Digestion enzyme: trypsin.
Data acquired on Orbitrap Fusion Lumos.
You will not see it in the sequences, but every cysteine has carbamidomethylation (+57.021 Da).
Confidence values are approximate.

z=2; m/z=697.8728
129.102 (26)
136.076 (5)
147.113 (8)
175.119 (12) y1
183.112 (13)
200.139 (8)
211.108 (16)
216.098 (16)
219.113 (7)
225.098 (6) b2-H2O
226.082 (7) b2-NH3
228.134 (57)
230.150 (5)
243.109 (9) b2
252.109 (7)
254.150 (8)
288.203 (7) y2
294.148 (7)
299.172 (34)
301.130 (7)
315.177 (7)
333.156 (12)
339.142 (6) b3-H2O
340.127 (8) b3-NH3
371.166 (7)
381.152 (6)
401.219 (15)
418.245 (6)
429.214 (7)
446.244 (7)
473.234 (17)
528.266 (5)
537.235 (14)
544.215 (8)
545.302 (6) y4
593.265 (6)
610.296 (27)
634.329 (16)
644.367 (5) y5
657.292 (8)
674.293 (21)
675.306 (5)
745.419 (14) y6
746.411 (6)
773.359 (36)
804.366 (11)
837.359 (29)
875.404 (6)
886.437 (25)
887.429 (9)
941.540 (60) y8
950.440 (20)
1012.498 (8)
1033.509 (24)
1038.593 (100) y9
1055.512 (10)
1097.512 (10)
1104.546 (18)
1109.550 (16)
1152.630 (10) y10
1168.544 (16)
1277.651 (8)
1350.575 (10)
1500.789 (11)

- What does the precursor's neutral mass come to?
  In daltons, 1393.731, from (m/z − 1.00728) × 2.

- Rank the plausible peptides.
  QNNPPVTVQEIR
Estimated probability: 99%
Further peaks fit a co-eluting peptide: LNAFLYHNEM(ox)K (2+), giving y1 147.11, b2 228.13, y2 294.15, b3 299.17, y4 537.24, y5 674.29, y6 837.36, y7 950.44, y8 1097.51, y9 1168.54